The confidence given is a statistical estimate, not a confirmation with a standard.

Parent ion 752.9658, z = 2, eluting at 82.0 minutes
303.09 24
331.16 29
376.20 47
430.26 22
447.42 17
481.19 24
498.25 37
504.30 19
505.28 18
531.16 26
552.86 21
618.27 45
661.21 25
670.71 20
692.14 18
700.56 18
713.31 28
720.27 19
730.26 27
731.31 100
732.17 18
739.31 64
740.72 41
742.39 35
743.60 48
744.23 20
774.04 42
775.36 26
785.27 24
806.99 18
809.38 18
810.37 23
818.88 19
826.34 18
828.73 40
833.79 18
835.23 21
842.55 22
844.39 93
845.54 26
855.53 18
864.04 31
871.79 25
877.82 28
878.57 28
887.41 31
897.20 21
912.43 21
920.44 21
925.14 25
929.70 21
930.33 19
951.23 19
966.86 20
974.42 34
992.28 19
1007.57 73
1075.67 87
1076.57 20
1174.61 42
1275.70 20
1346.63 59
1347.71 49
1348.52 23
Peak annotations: a1 303.09 | b1 331.16 | b2 430.26 | y4-17 481.19 | y4 498.25 | b3 531.16 | b4 618.27 | y5 661.21 | b5-18 713.31 | b5 731.31 | b5 13C 732.17 | p-18^2+ 743.60 | b6-18 826.34 | b6 844.39 | b6 13C 845.54 | y7 887.41 | y8 974.42 | b7 1007.57 | y9 1075.67 | y9 13C 1076.57 | y10 1174.61
Hits:
#1 [TMT6plex]-TVTSILYPLLR, probability 99%
Mods: a TMT 6/10/11-plex tag on the N-terminus
Elemental formula: C68[13C]4H122N15[15N]O18
Calculated monoisotopic mass: 1503.9228 Da
Precursor error: -3.8 ppm
Intensity explained: 43%
Bond coverage: 7 of 10
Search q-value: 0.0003
Organism: Homo sapiens
Stretches of unproven order: P8-R11

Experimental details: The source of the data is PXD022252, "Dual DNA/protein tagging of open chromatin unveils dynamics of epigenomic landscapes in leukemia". Organism(s): Homo sapiens. Sample details: material: nuclear lysate; extract: streptavidin enrichment of biotin-tagged chromatin proteins. Digestion: trypsin. Fragmentation by CID; spectra measured on LTQ Orbitrap. MS2 resolution: low (0.5 m/z tolerance).